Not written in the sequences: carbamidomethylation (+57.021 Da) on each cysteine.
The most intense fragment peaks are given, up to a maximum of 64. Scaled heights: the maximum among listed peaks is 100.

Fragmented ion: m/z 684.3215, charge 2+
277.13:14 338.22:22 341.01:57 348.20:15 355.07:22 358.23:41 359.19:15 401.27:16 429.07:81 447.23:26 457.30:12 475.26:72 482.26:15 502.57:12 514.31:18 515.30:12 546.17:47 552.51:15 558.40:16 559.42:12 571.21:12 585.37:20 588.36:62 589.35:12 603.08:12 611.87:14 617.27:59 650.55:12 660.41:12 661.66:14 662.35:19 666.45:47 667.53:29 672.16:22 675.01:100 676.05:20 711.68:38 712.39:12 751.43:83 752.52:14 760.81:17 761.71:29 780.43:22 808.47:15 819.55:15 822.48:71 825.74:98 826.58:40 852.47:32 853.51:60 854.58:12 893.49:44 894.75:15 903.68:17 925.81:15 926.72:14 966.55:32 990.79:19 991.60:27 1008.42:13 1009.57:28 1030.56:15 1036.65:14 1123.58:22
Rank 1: [Gln->pyro-Glu]-QSFEAAYLHYR - 0.99
PTMs: cyclisation to pyroglutamate on the N-terminus
Molecular formula: C64H86N16O18
Error: -1.6 ppm
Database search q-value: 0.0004
Residues whose order the peaks leave open: Q1-S2, F3-E4, L8-H9, Y10-R11
Peak identities: 338.22 -> y2; 447.23 -> a4 or y7(2+); 457.30 -> y3-H2O or b4-H2O; 475.26 -> y3 or b4; 546.17 -> b5; 585.37 -> y9(2+); 588.36 -> y4; 589.35 -> y4 iso1; 617.27 -> b6; 675.01 -> parent-H2O(2+); 751.43 -> y5; 752.52 -> y5 iso1; 780.43 -> b7; 822.48 -> y6; 893.49 -> y7; 1030.56 -> b9

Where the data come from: The sample derives from Bacillus subtilis subsp. subtilis str. 168. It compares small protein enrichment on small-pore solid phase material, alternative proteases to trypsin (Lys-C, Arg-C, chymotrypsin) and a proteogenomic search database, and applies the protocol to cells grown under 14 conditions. The sample: strain: 168 trp+; material: cells; extract: trypsin digest; method: LTQ Orbitrap Elite, CID. For digestion, trypsin was used. Fragmentation was carried out by CID. Fragments were measured at unit resolution, so match them within 0.5 m/z.